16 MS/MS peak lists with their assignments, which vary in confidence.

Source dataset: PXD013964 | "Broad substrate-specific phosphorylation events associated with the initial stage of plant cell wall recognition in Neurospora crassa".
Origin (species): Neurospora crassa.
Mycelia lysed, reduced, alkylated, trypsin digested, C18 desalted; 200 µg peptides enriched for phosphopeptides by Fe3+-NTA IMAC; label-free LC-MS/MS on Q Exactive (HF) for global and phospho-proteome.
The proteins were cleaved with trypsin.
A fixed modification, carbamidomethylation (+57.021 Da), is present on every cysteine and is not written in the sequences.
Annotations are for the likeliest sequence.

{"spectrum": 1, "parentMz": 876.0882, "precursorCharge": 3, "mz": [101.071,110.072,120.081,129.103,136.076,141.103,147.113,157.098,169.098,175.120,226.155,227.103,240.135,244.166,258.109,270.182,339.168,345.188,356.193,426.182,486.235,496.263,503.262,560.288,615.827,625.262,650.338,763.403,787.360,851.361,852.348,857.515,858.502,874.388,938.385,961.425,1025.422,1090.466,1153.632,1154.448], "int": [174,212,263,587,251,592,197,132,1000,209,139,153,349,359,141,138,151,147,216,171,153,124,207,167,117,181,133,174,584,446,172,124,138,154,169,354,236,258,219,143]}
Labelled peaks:
175.120: y1
625.262: y5
851.361: y7
426.182: y7++
938.385: y8
1025.422: y9
1154.448: y10
169.098: b2
240.135: b3
615.827: b13++
345.188: y3-CH4SO
787.360: y7-CH4SO
874.388: y8-CH4SO
961.425: y9-CH4SO
1090.466: y10-CH4SO
141.103: a2
101.071: immonium Q
110.072: immonium H
Matches:
1. APAPAGVSHTLVEQLESSPETDM(ox)SR isolated at M+1 | highly likely
Formula: C109H177N31O42S
Share of listed intensity explained: 56%
Protein: MICOS complex subunit mic19 (NCU02013, Q7SFL9)
Protein's organism: Neurospora crassa

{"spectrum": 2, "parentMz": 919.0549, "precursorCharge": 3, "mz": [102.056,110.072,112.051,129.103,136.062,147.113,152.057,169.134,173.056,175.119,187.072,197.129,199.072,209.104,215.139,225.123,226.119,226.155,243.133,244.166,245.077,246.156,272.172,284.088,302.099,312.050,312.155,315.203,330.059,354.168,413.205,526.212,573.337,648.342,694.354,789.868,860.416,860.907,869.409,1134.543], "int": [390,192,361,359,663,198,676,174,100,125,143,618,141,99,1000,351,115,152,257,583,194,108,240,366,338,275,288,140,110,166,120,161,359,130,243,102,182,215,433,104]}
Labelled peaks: nothing assigned
Matches: unidentified

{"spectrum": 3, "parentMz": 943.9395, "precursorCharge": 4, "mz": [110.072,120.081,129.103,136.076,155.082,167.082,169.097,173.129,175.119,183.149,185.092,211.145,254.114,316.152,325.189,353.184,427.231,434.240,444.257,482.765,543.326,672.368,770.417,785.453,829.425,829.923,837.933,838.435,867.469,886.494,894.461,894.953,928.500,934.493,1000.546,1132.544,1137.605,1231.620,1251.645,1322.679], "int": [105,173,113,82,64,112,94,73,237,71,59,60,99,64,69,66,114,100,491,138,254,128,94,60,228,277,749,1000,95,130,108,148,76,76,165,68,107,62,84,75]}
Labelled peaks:
175.119: y1
770.417: y8
867.469: y9
434.240: y9++
482.765: y10++
427.231: b4-H2O
120.081: immonium F
136.076: immonium Y
Matches:
1. FLPSGSQQTNDTSSYFPRGSLTNS(ph)PGPPPGLVGGDR isolated at M+2 | less likely
2. FLPS(ph)GSQQTNDTSSYFPRGSLTN(deam)SPGPPPGLVGGDR isolated at M+1 | less likely
3. FLPSGSQQTNDTSSY(ph)FPRGSLTNSPGPPPGLVGGDR isolated at M+2 | less likely

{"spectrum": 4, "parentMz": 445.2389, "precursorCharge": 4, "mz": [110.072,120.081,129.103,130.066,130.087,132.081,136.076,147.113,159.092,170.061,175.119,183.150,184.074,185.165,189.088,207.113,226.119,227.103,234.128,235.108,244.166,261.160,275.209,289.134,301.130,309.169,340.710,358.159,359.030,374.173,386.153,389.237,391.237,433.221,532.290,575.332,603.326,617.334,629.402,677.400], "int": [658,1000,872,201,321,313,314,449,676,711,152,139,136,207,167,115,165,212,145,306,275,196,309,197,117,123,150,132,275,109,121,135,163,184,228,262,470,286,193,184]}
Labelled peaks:
147.113: y1
275.209: y2
129.103: y1-H2O
130.087: y1-NH3
110.072: immonium H
120.081: immonium F
136.076: immonium Y
159.092: immonium W
Matches:
1. WFSEPLHYLTLDKK isolated at M+1 | about even

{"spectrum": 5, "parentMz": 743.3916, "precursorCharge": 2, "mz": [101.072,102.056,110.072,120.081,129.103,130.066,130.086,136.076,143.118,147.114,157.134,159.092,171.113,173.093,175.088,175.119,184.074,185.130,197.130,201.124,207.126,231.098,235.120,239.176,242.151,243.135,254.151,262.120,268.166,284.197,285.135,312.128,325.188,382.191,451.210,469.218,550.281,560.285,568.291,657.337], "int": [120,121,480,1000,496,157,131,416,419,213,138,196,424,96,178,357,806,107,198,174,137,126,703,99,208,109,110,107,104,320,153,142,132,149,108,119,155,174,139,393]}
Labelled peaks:
560.285: y5
657.337: y6
171.113: b2
284.197: b3
143.118: a2
242.151: internal GLA
469.218: internal PHFS
568.291: internal PHFSV
102.056: immonium E
110.072: immonium H
120.081: immonium F
Matches:
1. LGLATELMPHFSVA | about even

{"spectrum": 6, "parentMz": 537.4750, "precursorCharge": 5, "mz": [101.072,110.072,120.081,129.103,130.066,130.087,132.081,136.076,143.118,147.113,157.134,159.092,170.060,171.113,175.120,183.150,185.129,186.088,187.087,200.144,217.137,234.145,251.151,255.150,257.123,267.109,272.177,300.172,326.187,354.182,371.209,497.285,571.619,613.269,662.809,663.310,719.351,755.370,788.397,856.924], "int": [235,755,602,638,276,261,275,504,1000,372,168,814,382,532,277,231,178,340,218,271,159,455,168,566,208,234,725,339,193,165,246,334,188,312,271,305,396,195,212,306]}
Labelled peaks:
147.113: y1
234.145: y2
788.397: y13++
856.924: y14++
571.619: y14+++
719.351: y18+++
300.172: b2
371.209: b3
129.103: y1-H2O
130.087: y1-NH3
272.177: a2
257.123: internal GQA
101.072: immonium Q
110.072: immonium H
136.076: immonium Y
159.092: immonium W
Matches:
1. WLAVGQAMLHENYSVDRVHELSK isolated at M+1 | highly likely
Formula: C119H184N34O35S
Share of listed intensity explained: 47%
Protein: Carbamoyl phosphate synthase arginine-specific large chain, mitochondrial (arg-3, Q7SH52)
Protein's organism: Neurospora crassa

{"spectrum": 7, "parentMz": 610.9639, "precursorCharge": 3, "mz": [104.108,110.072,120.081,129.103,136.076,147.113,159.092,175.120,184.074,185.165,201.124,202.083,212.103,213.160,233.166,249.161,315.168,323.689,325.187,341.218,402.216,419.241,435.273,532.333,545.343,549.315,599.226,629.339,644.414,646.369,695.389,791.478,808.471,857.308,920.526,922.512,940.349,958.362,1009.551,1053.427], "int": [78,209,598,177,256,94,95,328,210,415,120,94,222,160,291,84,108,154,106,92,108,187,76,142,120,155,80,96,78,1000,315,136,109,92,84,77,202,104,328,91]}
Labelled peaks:
175.120: y1
435.273: y3
549.315: y4
646.369: y5
323.689: y5++
599.226: b6
857.308: b8
958.362: b9
629.339: y5-NH3
940.349: b9-H2O
1053.427: b10-H2O
212.103: internal PN
325.187: internal IPN
110.072: immonium H
120.081: immonium F
Matches:
1. AGMSHDEETLIPNIFR isolated at M+1 | highly likely
Formula: C79H124N22O26S
Share of listed intensity explained: 47%
Protein: Pre-mRNA processing splicing factor 8 (NCU07832, Q7SBD3)
Protein's organism: Neurospora crassa

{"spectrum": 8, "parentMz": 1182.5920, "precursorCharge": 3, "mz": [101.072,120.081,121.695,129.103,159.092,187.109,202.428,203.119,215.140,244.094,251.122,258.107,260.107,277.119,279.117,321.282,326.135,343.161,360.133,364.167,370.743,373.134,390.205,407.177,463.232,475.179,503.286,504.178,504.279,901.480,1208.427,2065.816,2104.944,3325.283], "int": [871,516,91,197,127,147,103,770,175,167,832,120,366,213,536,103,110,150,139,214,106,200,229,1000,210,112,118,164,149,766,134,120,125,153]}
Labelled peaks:
364.167: y3
463.232: y4
901.480: y8
279.117: b2
407.177: b3
129.103: y1-H2O
251.122: a2
244.094: internal DQ
258.107: internal QE
260.107: internal MQ
277.119: internal FE
343.161: internal QVD
373.134: internal DQE
390.205: internal LFE
503.286: internal LFEI
504.178: internal DQEM
101.072: immonium Q
120.081: immonium F
Matches:
1. FMQVDQEMLFEIILAANYMDIKPLLDVGCK isolated at M+1 | about even
2. FMQVDQEMLFEIILAAN(deam)YMDIKPLLDVGCK | less likely
The extra dalton could be deamidation or an isotope peak.

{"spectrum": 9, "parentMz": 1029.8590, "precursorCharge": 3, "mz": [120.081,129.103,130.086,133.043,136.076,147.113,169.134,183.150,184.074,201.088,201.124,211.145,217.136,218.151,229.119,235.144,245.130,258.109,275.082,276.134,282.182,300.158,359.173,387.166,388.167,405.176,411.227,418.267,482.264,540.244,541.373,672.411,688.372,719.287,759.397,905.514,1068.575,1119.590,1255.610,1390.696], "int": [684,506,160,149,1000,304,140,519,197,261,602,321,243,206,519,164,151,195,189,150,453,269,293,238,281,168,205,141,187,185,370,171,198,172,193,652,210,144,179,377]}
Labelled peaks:
147.113: y1
218.151: y2
418.267: y4
905.514: y8
1068.575: y9
229.119: b2
300.158: b3
1255.610: b11
129.103: y1-H2O
130.086: y1-NH3
201.124: a2
201.088: internal AE
217.136: internal PF-CO
245.130: internal PF
258.109: internal EQ
275.082: internal CN
388.167: internal ICN
688.372: internal PFKDTV
120.081: immonium F
133.043: immonium C(cam)
136.076: immonium Y
Matches:
1. DLAEQNIEKVDYVICNLYPFKDTVAK isolated at M+2 | highly likely
2. DLAEQNIEKVDYVICN(deam)LYPFKDTVAK isolated at M+1 | less likely
The extra dalton could be deamidation or an isotope peak.
Formula: C139H217N33O44S
Share of listed intensity explained: 60%
Protein: Bifunctional purine biosynthesis protein (ad-5, Q7SDI1)
Protein's organism: Neurospora crassa

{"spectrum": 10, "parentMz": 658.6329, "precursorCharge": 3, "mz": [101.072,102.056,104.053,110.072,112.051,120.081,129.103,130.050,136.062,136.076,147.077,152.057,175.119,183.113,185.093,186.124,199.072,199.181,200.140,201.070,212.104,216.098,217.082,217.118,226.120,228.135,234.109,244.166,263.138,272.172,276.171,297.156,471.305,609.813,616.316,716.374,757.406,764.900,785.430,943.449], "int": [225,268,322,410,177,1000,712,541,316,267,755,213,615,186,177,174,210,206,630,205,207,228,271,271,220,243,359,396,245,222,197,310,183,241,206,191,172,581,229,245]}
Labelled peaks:
175.119: y1
272.172: y2
471.305: y4
785.430: y7
101.072: immonium Q
102.056: immonium E
110.072: immonium H
Matches:
1. HT(ph)ESDPNLDVAQDAKPR isolated at M+1 | less likely
2. HTES(ph)DPNLDVAQDAKPR isolated at M+1 | less likely
The fragments leave the site open.

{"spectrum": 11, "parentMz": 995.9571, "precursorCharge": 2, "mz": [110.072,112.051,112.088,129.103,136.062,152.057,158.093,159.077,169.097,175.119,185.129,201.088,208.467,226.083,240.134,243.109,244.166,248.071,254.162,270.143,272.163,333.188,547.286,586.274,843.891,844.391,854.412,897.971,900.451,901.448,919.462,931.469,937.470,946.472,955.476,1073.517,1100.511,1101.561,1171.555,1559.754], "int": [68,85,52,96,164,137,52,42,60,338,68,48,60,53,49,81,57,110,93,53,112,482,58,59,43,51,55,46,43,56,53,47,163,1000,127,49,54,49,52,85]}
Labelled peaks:
175.119: y1
333.188: y3
547.286: y5
185.129: b2
272.163: b3
919.462: b10
158.093: y1-NH3
854.412: y18-H3PO4++
901.448: b10-H2O
1559.754: b17-H3PO4
244.166: a3
946.472: precursor-H3PO4++
159.077: internal AS
112.088: immonium R-NH3
Matches:
1. LASMTSLAGSGSRGS(ph)VDSAR isolated at M+1 | less likely
2. LASMTSLAGSGS(ph)RGSVDSAR isolated at M+1 | less likely
3. LASMTSLAGS(ph)GSRGSVDSAR isolated at M+1 | less likely
The fragments leave the site open.

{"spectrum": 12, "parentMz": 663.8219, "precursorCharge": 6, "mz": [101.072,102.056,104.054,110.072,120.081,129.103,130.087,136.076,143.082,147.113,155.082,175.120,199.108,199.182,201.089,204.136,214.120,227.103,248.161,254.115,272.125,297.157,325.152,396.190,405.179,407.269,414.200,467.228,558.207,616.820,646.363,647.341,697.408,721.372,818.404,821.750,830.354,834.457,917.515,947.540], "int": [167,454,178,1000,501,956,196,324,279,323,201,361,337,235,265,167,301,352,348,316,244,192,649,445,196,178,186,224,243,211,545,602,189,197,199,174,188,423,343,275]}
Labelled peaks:
147.113: y1
248.161: y2
834.457: y7
947.540: y8
697.408: y12++
821.750: y21+++
201.089: b2
272.125: b3
414.200: b5
129.103: y1-H2O
130.087: y1-NH3
254.115: b3-H2O
325.152: b4-H2O
396.190: b5-H2O
467.228: b6-H2O
102.056: a1
143.082: internal AA
199.108: internal PE-CO
214.120: internal AAA
227.103: internal PE
558.207: internal PESED
110.072: immonium H
120.081: immonium F
Matches:
1. EAAAAAAAEKGEEDEAPESEDVHFEPVIHLTEKVETK isolated at M+1 | highly likely
Formula: C171H266N44O65
Share of listed intensity explained: 66%
Protein: Ran-specific GTPase-activating protein 1 (NCU00443, U9W553)
Protein's organism: Neurospora crassa

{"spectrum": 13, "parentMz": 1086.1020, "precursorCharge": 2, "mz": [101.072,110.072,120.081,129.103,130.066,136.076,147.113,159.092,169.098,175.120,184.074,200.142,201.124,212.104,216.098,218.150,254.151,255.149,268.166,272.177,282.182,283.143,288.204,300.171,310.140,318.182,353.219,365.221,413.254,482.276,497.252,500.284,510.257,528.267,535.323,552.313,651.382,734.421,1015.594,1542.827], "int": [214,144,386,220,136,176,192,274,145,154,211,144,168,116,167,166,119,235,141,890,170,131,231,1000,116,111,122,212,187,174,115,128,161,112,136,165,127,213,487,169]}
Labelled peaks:
147.113: y1
218.150: y2
365.221: y3
535.323: y5
734.421: y7
1015.594: y10
300.171: b2
413.254: b3
500.284: b4
129.103: y1-H2O
201.124: y2-NH3
482.276: b4-H2O
272.177: a2
169.098: internal PA
216.098: internal SQ
282.182: internal LPA
318.182: internal AVF
353.219: internal PAIA
528.267: internal PTESL
552.313: internal PAIAQA
101.072: immonium Q
120.081: immonium F
159.092: immonium W
Matches:
1. WLLSQPTESLPAIAQAVFAK isolated at M+1 | almost certain
Formula: C102H160N24O28
Share of listed intensity explained: 70%
Protein: Uncharacterized protein (NCU00372, Q7RYT7)
Protein's organism: Neurospora crassa

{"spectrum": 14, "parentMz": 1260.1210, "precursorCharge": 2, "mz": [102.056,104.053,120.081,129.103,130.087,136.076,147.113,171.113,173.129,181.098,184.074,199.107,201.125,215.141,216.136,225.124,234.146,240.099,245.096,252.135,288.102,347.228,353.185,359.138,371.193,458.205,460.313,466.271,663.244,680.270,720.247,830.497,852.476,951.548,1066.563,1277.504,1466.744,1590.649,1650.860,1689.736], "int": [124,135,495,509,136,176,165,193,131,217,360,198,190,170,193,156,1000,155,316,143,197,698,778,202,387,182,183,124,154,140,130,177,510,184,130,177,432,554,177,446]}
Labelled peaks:
147.113: y1
234.146: y2
347.228: y3
460.313: y4
830.497: y8
1066.563: y10
1466.744: y14
1650.860: y16
1590.649: b15
1689.736: b16
129.103: y1-H2O
130.087: y1-NH3
216.136: y2-H2O
288.102: b3-H2O
171.113: internal PT-CO
181.098: internal PT-H2O
199.107: internal PT
371.193: internal PTAT
104.053: immonium M
120.081: immonium F
Matches:
1. MSSFGDMIALSDVVDVPTATIISK and a sodium ion in place of a proton (+21.982 Da), position not fixed by the fragments | about even

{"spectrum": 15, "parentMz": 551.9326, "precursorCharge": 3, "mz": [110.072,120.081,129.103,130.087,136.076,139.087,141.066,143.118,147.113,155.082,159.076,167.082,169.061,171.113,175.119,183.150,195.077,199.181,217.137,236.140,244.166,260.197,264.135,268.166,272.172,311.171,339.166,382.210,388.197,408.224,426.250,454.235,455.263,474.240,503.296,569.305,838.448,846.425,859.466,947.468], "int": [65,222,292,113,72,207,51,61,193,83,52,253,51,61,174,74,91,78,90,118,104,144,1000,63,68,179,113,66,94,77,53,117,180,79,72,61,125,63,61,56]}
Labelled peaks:
147.113: y1
846.425: y8
947.468: y9
474.240: y9++
129.103: y1-H2O
130.087: y1-NH3
Matches:
1. LSS(ph)ALGPTPSVEAESK isolated at M+1 | less likely
2. LS(ph)SALGPTPSVEAESK isolated at M+1 | less likely
The fragments leave the site open.

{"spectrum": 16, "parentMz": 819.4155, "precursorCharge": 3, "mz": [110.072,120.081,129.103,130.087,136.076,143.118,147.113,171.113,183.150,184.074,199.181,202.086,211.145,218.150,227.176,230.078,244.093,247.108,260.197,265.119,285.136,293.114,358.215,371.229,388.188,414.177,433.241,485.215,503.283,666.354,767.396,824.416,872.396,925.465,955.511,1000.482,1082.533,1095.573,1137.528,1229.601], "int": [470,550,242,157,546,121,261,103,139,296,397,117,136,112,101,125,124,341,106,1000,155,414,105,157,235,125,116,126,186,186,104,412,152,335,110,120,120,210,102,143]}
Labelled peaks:
147.113: y1
260.197: y2
503.283: y4
666.354: y5
767.396: y6
824.416: y7
925.465: y8
1095.573: y10
293.114: b2
129.103: y1-H2O
130.087: y1-NH3
371.229: y3-NH3
388.188: b3-H2O
872.396: b7-H2O
1082.533: b9-H2O
1229.601: b10-H2O
265.119: a2
143.118: internal IG-CO
171.113: internal IG
183.150: internal PL-CO
211.145: internal PL
244.093: internal DQ
285.136: internal FH
358.215: internal PLF
414.177: internal EFH
485.215: internal AEFH
110.072: immonium H
120.081: immonium F
136.076: immonium Y
Matches:
1. EYLAEFHPLFIGLTGTYDQIK isolated at M+1 | highly likely
Formula: C117H171N25O33
Share of listed intensity explained: 79%
Protein: Sco1 (NCU03177, Q7SEV5)
Protein's organism: Neurospora crassa